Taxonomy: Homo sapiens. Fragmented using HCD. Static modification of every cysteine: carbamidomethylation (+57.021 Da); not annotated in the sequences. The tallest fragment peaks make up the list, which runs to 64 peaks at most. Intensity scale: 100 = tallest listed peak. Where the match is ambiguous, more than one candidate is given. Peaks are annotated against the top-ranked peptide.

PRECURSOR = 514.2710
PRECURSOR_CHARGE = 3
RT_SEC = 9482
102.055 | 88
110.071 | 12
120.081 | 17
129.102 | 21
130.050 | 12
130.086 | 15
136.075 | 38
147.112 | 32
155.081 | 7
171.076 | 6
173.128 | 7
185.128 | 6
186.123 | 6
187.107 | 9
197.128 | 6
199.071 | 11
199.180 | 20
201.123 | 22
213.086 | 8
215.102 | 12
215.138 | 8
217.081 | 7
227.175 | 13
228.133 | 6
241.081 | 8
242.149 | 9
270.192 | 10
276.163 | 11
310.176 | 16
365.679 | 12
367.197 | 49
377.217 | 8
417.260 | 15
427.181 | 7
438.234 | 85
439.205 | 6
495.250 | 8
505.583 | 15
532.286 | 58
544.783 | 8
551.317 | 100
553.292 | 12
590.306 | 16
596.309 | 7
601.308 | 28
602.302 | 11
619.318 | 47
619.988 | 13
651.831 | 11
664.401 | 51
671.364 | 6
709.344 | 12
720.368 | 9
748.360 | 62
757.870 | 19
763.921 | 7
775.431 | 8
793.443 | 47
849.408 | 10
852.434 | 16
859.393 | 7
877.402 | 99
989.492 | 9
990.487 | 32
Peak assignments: {"147.11": "y1", "310.18": "y2", "367.20": "y3", "438.23": "y4", "551.32": "y5", "276.16": "y5^2", "664.40": "y6", "793.44": "y7", "270.19": "b2", "417.26": "b3", "532.29": "b4", "619.32": "b5", "748.36": "b6", "877.40": "b7", "439.21": "b7^2", "990.49": "b8", "129.10": "y1-H2O", "130.09": "y1-NH3", "775.43": "y7-H2O", "601.31": "b5-H2O", "365.68": "b6-H2O^2", "859.39": "b7-H2O", "720.37": "a6", "849.41": "a7", "185.13": "internal LA", "199.07": "internal SE-H2O", "199.18": "internal IL-CO", "217.08": "internal SE", "227.18": "internal IL", "242.15": "internal LAG", "102.06": "Imm-E", "120.08": "Imm-F", "136.08": "Imm-Y"}
Matches:
1) RIFDSEEILAGYK (confidence 0.99)
Molecular formula: C70H109N17O22
Monoisotopic mass: 1539.7933 Da
Precursor error: -1.4 ppm
Share of listed intensity explained: 77%
Bond coverage: 11 of 12
Species: Homo sapiens